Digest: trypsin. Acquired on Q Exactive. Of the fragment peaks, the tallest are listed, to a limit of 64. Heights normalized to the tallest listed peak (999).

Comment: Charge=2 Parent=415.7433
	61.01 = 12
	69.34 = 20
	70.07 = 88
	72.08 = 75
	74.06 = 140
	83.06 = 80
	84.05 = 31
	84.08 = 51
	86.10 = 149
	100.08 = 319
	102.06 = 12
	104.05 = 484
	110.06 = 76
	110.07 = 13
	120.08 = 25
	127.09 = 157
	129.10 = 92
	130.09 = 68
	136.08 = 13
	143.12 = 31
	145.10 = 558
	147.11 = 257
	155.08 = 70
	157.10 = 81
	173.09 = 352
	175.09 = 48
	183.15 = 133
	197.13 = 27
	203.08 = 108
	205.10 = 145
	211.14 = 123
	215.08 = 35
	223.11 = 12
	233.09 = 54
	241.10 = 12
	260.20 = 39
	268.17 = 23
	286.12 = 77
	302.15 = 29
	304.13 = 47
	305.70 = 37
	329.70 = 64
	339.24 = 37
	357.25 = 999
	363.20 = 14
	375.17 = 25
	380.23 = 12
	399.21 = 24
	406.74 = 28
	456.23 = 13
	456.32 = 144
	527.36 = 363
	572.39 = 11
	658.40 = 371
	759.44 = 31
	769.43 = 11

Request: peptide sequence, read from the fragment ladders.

Converting the precursor at m/z 415.7433 (2+) to neutral mass gives 829.472 Da.

Reading from the C-terminal end, the y series starts at water plus a proton (19.018):
y1 147.11: +128.09 = K
y2 260.20: +113.09 = L/I
y3 357.25: +97.05 = P
y4 456.32: +99.07 = V
y5 527.36: +71.04 = A
y6 658.40: +131.04 = M
y7 759.44: +101.04 = T
Remainder from the last y ion to MH+: 71.04 = A

b series, read from the N-terminus, starting from a proton (1.007):
b2 173.09: +172.08 = possibly A + T
b3 304.13: +131.04 = M
b4 375.17: +71.04 = A

Peptide match ATMAVPIK; calc. mass 829.473 Da. The steps do not tell L from I, so the letters chosen there are not shown by the ladders.

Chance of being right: 99%
Marked peaks: 357.25: y3; 145.10: a2; 104.05: Imm-M; 658.40: y6; 527.36: y5; 173.09: b2; 147.11: y1; 86.10: Imm-L/I; 205.10: int(TM-CO); 456.32: y4; 74.06: Imm-T; 183.15: int(PI-CO); 211.14: int(PI); 203.08: int(MA); 129.10: y1-H2O; 70.07: Imm-P; 286.12: b3-H2O; 72.08: Imm-V; 155.08: b2-H2O; 130.09: y1-NH3; 329.70: y6²⁺; 233.09: int(TM); 84.08: Imm-K-NH3; 175.09: int(MA-CO); 304.13: b3; 260.20: y2; 339.24: y3-H2O; 215.08: int(TM-H2O); 759.44: y7; 302.15: int(MAV); 406.74: parent-H2O²⁺; 197.13: int(VP); 375.17: b4; 399.21: int(MAVP); 268.17: int(AVP); 456.23: b5-H2O; 380.23: y7²⁺